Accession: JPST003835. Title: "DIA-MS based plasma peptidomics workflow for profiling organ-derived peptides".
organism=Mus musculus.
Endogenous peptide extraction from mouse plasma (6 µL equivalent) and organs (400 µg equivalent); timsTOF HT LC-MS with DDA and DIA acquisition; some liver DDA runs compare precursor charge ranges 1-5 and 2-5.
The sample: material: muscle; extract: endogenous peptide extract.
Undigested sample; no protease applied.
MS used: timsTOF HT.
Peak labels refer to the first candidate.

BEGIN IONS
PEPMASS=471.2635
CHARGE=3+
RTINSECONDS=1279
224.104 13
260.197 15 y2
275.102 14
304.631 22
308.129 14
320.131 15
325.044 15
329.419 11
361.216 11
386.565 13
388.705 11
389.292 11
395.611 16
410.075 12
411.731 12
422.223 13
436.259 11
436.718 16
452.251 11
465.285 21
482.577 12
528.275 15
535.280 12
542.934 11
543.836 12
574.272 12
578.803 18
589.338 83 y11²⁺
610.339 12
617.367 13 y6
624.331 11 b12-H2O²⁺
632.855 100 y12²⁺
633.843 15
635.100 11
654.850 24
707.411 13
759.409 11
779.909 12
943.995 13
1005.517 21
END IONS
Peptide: FSYGRALQASALK
Estimated confidence: 0.90
Formula: C64H102N18O18
Theoretical neutral mass: 1410.7619 Da
Error: +4.8 ppm
Bond coverage: 4 of 12
Order taken from the database: Y3-L7, Q8-A11, L12-K13